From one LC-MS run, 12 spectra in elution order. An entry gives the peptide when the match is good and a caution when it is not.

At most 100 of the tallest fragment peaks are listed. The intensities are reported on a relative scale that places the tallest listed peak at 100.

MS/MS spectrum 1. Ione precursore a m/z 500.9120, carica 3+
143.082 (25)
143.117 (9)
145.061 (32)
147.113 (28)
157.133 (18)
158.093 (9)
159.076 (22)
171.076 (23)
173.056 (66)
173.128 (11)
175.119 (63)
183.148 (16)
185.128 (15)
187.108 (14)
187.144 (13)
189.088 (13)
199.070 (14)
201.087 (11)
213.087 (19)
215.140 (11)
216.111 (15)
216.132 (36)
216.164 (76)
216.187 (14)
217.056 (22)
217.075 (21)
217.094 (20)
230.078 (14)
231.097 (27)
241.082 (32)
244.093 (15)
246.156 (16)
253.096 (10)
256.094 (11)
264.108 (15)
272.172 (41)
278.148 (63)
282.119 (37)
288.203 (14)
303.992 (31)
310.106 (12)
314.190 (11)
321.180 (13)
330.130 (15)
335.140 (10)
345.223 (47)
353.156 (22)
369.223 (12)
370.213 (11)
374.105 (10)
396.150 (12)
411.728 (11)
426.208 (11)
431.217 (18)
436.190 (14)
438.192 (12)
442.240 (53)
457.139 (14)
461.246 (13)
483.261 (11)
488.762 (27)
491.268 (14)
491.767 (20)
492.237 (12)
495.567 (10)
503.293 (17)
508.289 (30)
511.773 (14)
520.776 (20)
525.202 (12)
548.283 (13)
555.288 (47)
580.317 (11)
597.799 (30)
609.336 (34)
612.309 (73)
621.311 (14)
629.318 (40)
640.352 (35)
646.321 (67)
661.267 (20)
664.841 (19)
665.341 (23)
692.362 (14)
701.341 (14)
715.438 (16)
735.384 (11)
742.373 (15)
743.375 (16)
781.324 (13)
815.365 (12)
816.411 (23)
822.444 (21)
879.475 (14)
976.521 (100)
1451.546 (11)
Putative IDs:
1. DGASGHPGPIGP[+15.9949]P[+15.9949]GPR 75%
Annotation:
976.52: y10+
612.31: y6+
173.06: b2+
175.12: y1+
278.15: y5++
442.24: y4+
555.29: y5+
272.17: y2+
629.32: y13++
282.12: int SGH
145.06: a2+
488.76: y10++
665.34: y14++ M+1
353.16: int ASGH
822.44: y8+
661.27: b8-H2O+
664.84: y14++
244.09: b3+
264.11: int SGH-H2O
879.48: y9+
525.20: b6+
411.73: y8++
158.09: y1-NH3+

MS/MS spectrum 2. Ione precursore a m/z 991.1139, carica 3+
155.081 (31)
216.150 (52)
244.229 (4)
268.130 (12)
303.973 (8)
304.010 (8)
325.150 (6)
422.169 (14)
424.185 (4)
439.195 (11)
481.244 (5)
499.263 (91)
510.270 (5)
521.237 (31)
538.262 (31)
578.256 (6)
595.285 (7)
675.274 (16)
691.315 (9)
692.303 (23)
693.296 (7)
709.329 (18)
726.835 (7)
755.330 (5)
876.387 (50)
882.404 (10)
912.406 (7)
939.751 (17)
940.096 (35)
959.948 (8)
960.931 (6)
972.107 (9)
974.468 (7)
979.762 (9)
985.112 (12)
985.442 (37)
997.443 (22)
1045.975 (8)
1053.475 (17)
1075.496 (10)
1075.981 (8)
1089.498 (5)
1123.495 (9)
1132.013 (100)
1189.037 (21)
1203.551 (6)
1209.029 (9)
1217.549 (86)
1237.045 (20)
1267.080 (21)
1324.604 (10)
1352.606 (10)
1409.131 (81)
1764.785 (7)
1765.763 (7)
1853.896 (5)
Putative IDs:
1. GPP[+15.9949]GNVGNP[+15.9949]GVNGAP[+15.9949]GEAGRDGNPGNDGPP[+15.9949]GR 70%
Annotation:
1132.01: y24++
499.26: y5+
1217.55: y26++
1409.13: y30++
876.39: y18++
985.44: precursor-NH3+++
155.08: b2+
521.24: b6-NH3+
538.26: b6+
692.30: b8-NH3+
997.44: y21++
1267.08: y27++
1189.04: y25++
1237.05: b27++
709.33: b8+
1053.48: y11+
422.17: b5-NH3+
268.13: b3+
985.11: precursor-H2O+++
439.20: b5+
882.40: y9+
1075.50: y23++
1352.61: y29++
1324.60: y13+
972.11: y31+++
1123.50: y24-NH3++
1209.03: y26-NH3++
691.32: y14++
959.95: b21++
595.29: b7+
726.84: y15++
325.15: b4+
578.26: b7-NH3+
1203.55: b14-NH3+
481.24: int PP[+15.9949]GNV
510.27: a6+

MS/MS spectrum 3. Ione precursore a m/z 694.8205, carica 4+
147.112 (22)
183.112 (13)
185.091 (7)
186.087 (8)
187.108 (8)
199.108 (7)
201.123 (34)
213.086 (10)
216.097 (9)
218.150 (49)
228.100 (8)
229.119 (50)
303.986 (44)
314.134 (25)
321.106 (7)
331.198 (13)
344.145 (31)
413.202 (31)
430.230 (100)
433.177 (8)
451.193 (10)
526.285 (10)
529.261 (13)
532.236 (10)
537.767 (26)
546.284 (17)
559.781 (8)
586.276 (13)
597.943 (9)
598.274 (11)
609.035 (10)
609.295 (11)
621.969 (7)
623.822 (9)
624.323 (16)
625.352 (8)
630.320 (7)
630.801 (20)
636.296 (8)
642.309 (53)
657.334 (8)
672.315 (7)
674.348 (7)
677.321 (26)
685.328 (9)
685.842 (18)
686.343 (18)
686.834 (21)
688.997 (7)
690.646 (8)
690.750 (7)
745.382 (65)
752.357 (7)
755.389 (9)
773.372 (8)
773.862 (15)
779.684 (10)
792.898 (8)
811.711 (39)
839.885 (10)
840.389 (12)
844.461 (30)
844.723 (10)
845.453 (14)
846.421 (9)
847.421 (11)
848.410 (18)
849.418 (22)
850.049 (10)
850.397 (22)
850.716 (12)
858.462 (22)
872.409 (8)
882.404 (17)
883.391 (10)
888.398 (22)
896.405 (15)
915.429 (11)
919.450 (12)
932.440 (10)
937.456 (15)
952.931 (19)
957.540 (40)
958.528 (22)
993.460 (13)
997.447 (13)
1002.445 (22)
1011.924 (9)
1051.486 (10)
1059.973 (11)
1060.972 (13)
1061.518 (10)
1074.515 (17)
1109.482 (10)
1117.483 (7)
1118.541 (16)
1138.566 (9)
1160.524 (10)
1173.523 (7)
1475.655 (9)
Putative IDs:
1. IDDPTDSKPEDW[+15.9949]DKPEHIPDPDAK 35%
2. IDDPTDSKP[+15.9949]EDWDKPEHIPDPDAK 30%
Annotation for the leading candidate:
430.23: y4+
642.31: y6+
229.12: b2+
218.15: y2+
811.71: y21+++
201.12: a2+
413.20: y4-NH3+
344.15: b3+
314.13: int DPT
147.11: y1+
1002.45: b17-H2O++
888.40: y23+++
952.93: y16++
1118.54: y10+
773.86: y13-NH3++
529.26: int PTDSK
840.39: y14++ M+1
850.05: y22+++
1109.48: y19-NH3++
609.04: y21++++
839.89: y14++
1051.49: y18-H2O++
623.82: y11++
755.39: y7+
872.41: b8+
773.37: y13-H2O++
559.78: y10++

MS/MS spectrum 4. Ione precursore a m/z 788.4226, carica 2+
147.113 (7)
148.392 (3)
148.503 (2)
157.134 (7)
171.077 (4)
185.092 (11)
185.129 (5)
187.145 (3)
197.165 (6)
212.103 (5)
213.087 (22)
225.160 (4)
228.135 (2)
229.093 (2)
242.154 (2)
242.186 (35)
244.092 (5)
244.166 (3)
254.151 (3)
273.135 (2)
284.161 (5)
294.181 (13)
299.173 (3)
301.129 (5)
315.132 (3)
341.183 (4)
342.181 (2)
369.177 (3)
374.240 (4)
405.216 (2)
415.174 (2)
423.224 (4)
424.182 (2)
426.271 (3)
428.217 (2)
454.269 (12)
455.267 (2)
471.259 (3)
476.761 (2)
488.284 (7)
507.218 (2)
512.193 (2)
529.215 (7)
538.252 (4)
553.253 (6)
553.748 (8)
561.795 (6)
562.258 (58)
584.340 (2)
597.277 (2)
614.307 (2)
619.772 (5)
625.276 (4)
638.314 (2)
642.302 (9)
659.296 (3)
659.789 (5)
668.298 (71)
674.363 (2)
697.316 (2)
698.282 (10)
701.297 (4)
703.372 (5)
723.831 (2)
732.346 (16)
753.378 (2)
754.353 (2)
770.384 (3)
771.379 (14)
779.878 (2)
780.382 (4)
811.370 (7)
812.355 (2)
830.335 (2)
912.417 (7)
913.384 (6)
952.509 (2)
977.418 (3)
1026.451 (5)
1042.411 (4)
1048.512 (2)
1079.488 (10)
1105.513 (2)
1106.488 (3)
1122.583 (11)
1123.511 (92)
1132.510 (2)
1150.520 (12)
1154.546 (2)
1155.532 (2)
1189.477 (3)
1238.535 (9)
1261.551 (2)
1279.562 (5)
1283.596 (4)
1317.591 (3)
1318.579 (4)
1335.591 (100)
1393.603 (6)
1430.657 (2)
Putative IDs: no peptide assigned

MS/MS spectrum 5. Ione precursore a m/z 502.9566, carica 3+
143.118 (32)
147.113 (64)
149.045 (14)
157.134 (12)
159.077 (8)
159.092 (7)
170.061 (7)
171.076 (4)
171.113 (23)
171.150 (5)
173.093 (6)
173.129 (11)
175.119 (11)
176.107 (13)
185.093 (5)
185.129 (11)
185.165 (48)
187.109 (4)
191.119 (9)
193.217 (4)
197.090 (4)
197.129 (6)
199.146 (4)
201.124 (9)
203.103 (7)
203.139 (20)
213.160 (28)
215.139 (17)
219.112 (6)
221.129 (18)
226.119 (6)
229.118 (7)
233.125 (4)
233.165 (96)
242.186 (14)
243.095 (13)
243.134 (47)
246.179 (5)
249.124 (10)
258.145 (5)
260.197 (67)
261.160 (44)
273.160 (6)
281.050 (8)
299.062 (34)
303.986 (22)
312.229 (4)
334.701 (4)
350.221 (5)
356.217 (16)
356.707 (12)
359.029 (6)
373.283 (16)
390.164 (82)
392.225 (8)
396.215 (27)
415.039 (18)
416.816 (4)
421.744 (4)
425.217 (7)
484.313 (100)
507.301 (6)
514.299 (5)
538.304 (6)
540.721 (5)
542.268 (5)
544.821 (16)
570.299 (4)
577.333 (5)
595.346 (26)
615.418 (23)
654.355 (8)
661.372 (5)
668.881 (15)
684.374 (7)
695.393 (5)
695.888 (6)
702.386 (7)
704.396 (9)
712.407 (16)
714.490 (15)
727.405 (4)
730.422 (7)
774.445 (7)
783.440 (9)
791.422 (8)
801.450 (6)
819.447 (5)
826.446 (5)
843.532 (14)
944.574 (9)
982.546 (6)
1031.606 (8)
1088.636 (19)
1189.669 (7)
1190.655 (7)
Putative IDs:
1. VAFTGSTEVGK[+57.0215]LIK 75%
Annotation:
260.20: y2+
147.11: y1+
143.12: a2+
595.35: y11++
615.42: y5+
171.11: b2+
1088.64: y10+
544.82: y10++
373.28: y3+
714.49: y6+
668.88: y12++
843.53: y7+
242.19: y2-H2O+
704.40: y13++
944.57: y8+
1031.61: y9+
1189.67: y11+
507.30: y9-H2O++
695.89: y13-NH3++
695.39: y13-H2O++

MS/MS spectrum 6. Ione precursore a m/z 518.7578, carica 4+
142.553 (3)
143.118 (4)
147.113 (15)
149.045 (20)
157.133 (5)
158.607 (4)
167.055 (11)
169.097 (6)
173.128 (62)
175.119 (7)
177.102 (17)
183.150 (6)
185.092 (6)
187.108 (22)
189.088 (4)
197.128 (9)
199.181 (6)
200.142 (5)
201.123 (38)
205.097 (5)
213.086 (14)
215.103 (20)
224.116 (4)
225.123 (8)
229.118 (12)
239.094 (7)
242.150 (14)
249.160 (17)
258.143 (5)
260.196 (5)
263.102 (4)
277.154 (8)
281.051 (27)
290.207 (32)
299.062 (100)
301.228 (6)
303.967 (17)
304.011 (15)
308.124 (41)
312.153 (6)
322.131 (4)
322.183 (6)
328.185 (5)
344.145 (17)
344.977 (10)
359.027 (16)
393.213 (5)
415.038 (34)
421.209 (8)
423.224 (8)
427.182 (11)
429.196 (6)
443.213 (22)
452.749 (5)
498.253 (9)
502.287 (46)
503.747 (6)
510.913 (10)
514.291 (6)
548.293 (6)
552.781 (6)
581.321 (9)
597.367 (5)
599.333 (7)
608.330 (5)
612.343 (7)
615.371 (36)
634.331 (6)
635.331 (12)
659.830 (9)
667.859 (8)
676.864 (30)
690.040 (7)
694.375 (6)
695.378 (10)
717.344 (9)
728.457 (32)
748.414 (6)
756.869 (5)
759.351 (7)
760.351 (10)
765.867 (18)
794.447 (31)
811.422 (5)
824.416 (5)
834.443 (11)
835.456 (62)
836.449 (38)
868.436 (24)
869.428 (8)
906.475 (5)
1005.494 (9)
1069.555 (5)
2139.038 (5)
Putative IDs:
1. VDIDVPDVDVHGPDW[+15.9949]HLK 35%
Annotation:
868.44: y7+
443.21: b4+
187.11: a2+
215.10: b2+
765.87: y13++
147.11: y1+
510.91: y13+++
717.34: y12++
1005.49: y8+
581.32: y4-H2O+
659.83: y11++
599.33: y4+
552.78: y9++
811.42: y6+
756.87: y13-H2O++
260.20: y2+
328.19: b3+

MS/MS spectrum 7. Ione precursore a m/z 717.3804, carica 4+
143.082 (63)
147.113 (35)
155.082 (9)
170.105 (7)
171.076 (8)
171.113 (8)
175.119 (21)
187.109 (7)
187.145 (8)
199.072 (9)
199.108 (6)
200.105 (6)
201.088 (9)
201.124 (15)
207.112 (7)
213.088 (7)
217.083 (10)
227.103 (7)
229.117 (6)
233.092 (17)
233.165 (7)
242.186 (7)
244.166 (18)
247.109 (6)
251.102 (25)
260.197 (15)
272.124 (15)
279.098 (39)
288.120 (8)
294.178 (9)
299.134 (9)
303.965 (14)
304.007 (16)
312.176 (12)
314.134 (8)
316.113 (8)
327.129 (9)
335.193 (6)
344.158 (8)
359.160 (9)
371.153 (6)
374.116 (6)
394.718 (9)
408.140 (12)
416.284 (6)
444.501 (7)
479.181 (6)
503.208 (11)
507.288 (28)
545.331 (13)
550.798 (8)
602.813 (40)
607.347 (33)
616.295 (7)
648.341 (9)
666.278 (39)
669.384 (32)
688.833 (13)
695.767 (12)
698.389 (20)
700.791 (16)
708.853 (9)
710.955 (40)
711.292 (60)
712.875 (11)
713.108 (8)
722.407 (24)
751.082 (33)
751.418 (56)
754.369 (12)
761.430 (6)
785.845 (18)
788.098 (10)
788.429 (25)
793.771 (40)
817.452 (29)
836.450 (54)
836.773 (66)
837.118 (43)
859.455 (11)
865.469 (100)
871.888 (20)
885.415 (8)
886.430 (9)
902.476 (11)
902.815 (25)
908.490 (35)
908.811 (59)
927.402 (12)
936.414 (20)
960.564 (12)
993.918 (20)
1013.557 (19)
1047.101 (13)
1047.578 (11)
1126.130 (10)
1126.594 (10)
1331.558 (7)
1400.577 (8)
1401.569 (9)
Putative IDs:
1. AAESGAQSAPLRLEGVDISPKQDEGVLK selected as M+1 98%
Formula: C122H205N35O44; Calculated mass: 2864.4880 Da
Annotation:
865.47: y25+++
143.08: b2+
751.42: y21+++ M+1
836.45: y24+++
793.77: y22+++
147.11: y1+
908.49: y26+++
751.08: y21+++
607.35: y11++
817.45: y23+++
507.29: y9++
788.43: y7+
698.39: y19+++
1013.56: y9+
272.12: b3+
260.20: y2+
545.33: y5+
1047.10: y19++
712.88: precursor-NH3++++
1126.13: y21++
394.72: y7++
359.16: b4+
550.80: y10++
344.16: int SGAQ
288.12: int AES
242.19: y2-H2O+
416.28: y4+

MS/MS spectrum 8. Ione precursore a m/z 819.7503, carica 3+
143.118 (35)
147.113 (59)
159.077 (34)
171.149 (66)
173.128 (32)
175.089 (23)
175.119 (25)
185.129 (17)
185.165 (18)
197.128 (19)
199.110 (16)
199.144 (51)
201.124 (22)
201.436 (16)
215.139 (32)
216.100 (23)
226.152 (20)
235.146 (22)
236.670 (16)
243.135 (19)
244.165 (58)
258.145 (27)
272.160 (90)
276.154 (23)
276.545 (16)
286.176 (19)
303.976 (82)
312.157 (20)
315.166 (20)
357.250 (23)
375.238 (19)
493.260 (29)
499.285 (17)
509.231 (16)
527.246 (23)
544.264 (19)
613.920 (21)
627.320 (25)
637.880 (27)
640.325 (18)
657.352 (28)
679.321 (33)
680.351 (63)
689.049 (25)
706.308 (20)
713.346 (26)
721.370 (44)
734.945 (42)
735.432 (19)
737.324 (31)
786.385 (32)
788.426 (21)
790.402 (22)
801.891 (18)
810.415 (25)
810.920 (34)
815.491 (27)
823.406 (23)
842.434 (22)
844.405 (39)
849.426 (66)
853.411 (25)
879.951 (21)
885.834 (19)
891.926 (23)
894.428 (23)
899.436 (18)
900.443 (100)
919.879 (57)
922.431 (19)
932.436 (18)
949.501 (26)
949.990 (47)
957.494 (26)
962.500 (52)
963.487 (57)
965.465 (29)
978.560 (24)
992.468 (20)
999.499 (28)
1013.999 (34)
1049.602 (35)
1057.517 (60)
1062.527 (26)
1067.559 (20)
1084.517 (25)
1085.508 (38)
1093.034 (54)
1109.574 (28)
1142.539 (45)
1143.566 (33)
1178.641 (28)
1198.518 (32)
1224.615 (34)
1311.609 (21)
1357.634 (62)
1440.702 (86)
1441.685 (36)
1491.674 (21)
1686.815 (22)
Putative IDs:
1. TGIASNILDTISQGNESQHTLEK selected as M+1 99%
Formula: C102H170N30O40; Calculated mass: 2455.2191 Da
Annotation:
900.44: y16++
272.16: b3+
1357.63: y12+
1057.52: y19++
147.11: y1+
244.17: a3+
1093.03: y20++
1142.54: y10+
1085.51: y9+
159.08: b2+
1014.00: y18++
679.32: y12++
786.39: y14++
657.35: b7+
258.15: y2-H2O+
1084.52: y20-NH3++
527.25: b6-NH3+
276.15: y2+
891.93: y16-NH3++
1686.82: y15+
842.43: y7+
315.17: int SNI
544.26: b6+
640.33: b7-NH3+

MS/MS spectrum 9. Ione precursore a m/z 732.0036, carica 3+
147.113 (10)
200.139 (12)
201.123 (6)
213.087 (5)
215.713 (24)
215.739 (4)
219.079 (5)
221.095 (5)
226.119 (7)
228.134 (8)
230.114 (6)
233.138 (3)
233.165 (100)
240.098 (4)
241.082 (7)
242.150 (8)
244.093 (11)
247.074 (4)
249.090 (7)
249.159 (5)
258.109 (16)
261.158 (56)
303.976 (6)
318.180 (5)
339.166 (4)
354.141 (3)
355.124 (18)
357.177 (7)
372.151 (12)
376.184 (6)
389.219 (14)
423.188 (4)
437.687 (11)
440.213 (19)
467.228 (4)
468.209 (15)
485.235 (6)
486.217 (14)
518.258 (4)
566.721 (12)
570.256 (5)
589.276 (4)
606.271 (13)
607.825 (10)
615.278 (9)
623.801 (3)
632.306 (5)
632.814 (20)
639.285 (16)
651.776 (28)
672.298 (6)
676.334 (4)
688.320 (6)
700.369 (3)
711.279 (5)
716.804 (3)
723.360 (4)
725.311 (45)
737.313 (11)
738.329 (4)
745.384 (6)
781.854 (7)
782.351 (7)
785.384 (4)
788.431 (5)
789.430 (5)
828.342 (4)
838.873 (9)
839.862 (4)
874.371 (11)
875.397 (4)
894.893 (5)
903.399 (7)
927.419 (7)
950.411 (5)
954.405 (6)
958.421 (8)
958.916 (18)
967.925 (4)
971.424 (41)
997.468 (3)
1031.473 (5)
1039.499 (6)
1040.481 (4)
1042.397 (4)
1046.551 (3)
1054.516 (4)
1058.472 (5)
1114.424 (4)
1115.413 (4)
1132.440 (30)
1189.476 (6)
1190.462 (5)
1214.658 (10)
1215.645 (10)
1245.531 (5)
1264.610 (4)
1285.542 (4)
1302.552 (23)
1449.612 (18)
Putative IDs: no reliable match

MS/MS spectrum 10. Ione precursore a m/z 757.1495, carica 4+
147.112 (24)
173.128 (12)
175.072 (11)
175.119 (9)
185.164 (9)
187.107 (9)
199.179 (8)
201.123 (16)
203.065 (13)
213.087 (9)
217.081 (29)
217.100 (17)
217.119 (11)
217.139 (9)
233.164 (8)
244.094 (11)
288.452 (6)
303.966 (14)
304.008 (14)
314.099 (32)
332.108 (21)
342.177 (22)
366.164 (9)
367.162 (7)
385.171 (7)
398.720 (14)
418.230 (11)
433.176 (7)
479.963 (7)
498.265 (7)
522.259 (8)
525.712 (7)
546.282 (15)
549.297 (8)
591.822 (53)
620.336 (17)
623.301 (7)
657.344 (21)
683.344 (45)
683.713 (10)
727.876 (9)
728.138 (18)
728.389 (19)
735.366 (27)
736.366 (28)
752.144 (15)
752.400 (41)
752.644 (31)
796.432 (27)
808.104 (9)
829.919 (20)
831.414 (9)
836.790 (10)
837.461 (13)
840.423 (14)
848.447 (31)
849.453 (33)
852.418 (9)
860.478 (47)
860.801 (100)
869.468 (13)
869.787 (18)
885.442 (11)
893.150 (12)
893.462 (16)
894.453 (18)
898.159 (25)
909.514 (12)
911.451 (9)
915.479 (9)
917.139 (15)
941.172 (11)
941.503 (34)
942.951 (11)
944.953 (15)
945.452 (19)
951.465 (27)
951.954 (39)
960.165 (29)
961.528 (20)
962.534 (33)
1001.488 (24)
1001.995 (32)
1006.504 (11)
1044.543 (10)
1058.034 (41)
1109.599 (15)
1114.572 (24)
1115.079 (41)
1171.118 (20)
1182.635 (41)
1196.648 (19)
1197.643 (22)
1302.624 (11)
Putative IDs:
1. DSEIASTRDELLSARDEILLLHQAAEK selected as M+2 99%
Formula: C128H215N37O47; Calculated mass: 3022.5571 Da
Annotation:
860.48: y23+++
683.34: y6+
752.40: precursor-NH3++++
1115.08: b20++ M+1
1058.03: b19++
941.50: y25+++ M+1
314.10: b3-H2O+
1002.00: b18++ M+1
752.64: precursor-NH3++++ M+1
796.43: y7+
898.16: y24+++
1001.49: b18++
1114.57: b20++
147.11: y1+
342.18: y6++
332.11: b3+
1171.12: b21++
945.45: b17++ M+1
944.95: b17++
752.14: precursor-H2O++++
546.28: y5+
398.72: y7++
203.07: b2+
909.51: y8+
175.07: a2+
941.17: y25+++
418.23: y4+
683.71: y18+++
836.79: y22+++

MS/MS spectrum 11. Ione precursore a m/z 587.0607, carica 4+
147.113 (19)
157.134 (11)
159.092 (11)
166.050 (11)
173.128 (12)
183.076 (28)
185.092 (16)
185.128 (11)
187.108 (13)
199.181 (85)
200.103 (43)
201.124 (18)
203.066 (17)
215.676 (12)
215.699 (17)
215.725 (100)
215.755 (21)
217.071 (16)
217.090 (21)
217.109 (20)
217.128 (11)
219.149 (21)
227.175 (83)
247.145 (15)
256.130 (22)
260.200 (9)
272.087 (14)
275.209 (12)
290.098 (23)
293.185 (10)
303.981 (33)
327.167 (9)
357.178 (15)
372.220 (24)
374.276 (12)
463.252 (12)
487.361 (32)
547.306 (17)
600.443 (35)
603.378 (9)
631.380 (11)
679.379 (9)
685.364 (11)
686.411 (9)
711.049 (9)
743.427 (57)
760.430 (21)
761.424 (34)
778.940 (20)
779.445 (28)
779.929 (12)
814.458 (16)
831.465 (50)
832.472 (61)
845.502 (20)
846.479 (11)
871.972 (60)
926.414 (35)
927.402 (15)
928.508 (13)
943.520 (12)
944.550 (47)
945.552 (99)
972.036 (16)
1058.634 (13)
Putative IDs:
1. AQSDSIWGEHEIDYILLVKK selected as M+1 99%
Formula: C107H166N26O33; Calculated mass: 2343.2111 Da
Annotation:
871.97: y14++
200.10: b2+
600.44: y5+
487.36: y4+
183.08: b2-NH3+
779.45: y13++ M+1
778.94: y13++
147.11: y1+
972.04: y16++
928.51: y15++
374.28: y3+
275.21: y2+
159.09: immonium W

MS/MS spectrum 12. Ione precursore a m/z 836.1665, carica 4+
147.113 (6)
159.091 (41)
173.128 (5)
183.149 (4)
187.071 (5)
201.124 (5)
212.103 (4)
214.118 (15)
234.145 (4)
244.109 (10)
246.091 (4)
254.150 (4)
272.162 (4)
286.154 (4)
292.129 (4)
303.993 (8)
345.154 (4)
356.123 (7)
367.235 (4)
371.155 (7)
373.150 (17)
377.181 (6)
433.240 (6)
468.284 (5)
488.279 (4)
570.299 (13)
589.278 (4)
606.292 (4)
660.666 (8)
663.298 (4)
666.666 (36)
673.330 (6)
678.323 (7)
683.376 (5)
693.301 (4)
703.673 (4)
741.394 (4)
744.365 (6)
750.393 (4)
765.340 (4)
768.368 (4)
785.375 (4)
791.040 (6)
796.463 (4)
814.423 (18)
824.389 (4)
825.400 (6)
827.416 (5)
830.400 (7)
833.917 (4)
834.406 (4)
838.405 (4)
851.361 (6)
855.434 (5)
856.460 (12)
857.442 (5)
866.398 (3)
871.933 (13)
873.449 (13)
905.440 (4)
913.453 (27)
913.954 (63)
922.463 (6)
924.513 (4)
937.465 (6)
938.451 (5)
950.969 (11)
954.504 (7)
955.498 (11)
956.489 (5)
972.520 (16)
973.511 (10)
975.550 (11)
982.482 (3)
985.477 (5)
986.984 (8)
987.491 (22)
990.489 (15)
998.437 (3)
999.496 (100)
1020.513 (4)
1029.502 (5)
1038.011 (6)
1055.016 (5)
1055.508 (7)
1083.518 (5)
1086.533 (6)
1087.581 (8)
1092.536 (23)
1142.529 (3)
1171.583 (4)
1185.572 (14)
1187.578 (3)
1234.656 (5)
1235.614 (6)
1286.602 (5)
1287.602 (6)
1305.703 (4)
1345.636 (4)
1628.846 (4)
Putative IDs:
1. VNYQTGPIVWGEPGTN[+0.9840]GQHAFYQLIHQGTK 98%
Formula: C152H221N41O45; Calculated mass: 3340.6265 Da; Error: +3.1 ppm
Annotation:
999.50: y18++
913.95: y16-NH3++
159.09: immonium W
666.67: y18+++
913.45: y16-H2O++
1092.54: y20++
814.42: y14++
373.15: int WGE
972.52: b9+
990.49: y18-H2O++
214.12: b2+
1185.57: y21++
873.45: b8+
570.30: y5+
871.93: y15++
955.50: b9-NH3+
950.97: y17++
244.11: int WG
1087.58: y9+
954.50: b9-H2O+
1055.51: y19-NH3++
371.16: int PGTN[+0.9840]
433.24: y4+
922.46: y16++
147.11: y1+
377.18: b3+
855.43: b8-H2O+
683.38: y6+
187.07: int GE
1083.52: y20-H2O++
1234.66: y10+
1055.02: y19-H2O++
663.30: b6+
286.15: int VW
1305.70: y11+
924.51: y8+
367.24: int GPIV
292.13: int YQ
606.29: b5+
796.46: y7+

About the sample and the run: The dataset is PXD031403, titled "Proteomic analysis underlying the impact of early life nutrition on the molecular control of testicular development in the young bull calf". Sample source (organism): Bos taurus. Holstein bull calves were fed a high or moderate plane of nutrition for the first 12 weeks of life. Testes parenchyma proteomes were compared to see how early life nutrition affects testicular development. Recorded for this sample: material: testes parenchyma. The enzyme used for digestion was trypsin. How were the spectra acquired? On Q Exactive, using HCD.